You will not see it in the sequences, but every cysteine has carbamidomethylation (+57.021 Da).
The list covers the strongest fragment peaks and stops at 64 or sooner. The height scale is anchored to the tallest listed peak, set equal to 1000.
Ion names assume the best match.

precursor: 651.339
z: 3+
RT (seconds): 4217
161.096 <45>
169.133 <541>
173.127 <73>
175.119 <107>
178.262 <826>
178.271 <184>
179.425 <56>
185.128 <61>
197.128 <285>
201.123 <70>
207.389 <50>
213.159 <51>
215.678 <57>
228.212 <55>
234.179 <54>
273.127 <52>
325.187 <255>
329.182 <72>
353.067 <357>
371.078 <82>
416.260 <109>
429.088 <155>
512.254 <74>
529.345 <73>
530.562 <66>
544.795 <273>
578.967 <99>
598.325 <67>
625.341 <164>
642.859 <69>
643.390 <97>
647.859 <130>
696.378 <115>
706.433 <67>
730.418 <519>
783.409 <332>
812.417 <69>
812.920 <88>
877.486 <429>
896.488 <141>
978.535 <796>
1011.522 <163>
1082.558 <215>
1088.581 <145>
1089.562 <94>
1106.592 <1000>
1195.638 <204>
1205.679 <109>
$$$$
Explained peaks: 175.12 -> y1 +R | 512.25 -> y4 +EAH | 625.34 -> y5 +L | 696.38 -> y6 +A | 783.41 -> y7 +S | 896.49 -> y8 +L | 1011.52 -> y9 +D | 1082.56 -> y10 +A | 1195.64 -> y11 +L | 598.33 -> y11^2+ | 647.86 -> y12^2+ +V | 812.42 -> y15^2+ +EEA | 201.12 -> b2 +LS | 329.18 -> b3 +Q | 173.13 -> a2 | 812.92 -> y15^2+ iso1
Proposed peptide: LSQEEAVLADLSALEAHR
Match probability: 99%
Modified residues: none; Calculated mass: 1951.0011 Da; Share of listed intensity explained: 23%; Bonds covered: 12 of 17; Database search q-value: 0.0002; Precursor neutral mass: 1950.995 Da; Order taken from the database: L1-S2, E4-A6, E15-H17

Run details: Sample details: organism: Papio (baboon). The protein sample was treated with trypsin for digestion. The instrument was Orbitrap Fusion Lumos, and the fragmentation method was HCD.